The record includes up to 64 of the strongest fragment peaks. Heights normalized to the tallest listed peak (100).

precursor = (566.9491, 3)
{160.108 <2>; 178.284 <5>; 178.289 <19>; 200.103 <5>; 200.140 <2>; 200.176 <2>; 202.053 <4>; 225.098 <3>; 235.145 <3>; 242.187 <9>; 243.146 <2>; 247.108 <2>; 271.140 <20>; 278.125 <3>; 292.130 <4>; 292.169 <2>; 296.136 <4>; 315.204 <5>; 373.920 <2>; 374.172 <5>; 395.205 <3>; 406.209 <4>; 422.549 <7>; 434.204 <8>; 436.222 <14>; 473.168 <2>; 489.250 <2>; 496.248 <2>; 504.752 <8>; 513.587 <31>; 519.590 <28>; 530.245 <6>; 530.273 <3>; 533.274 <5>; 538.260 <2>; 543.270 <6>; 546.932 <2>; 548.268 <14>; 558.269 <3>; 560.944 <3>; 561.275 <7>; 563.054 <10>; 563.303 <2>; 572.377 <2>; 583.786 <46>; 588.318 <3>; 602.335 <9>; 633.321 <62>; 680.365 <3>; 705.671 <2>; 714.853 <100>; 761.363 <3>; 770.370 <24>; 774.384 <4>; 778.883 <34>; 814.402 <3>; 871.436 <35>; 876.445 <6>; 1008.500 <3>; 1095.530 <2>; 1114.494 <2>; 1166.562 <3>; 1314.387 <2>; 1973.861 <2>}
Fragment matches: 315.204 (y3+) | 489.250 (y4+) | 588.318 (y5+) | 774.384 (y7+) | 871.436 (y8+) | 436.222 (y8++) | 1008.500 (y9+) | 504.752 (y9++) | 1095.530 (y10+) | 548.268 (y10++) | 1166.562 (y11+) | 583.786 (y11++) | 633.321 (y12++) | 714.853 (y13++) | 778.883 (y14++) | 519.590 (y14+++) | 814.402 (y15++) | 543.270 (y15+++) | 271.140 (b3+) | 434.204 (b4+) | 533.274 (b5+) | 200.140 (y2-H2O+) | 770.370 (y14-NH3++) | 243.146 (a3+) | 406.209 (a4+) | 560.944 (parent-H2O+++) | 561.275 (parent-NH3+++) | 200.103 (int AQ) | 225.098 (int SH) | 278.125 (int ASH-H2O) | 292.130 (int QY) | 296.136 (int ASH) | 395.205 (int VASH)
Interpretation: AAQYVASHPGEVC[+71.0371]PAK
Confidence in the match: 90%
PTMs: propionamide on C13
Calculated monoisotopic mass: 1697.8195 Da
Precursor error: +3.5 ppm
Intensity explained: 75%
Bond coverage: 12 of 15
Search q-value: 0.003
Source protein: Alkyl hydroperoxide reductase C (ahpC, P0AE10)
Position in protein: 154-169
Protein's organism: Escherichia coli

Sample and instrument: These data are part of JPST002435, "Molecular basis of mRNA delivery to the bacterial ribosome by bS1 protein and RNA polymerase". The sample was prepared from Escherichia coli. Recorded for this sample: fraction: peptide SEC fraction 10. The protein sample was treated with trypsin for digestion. MS/MS on Orbitrap Fusion Lumos, fragmentation by HCD.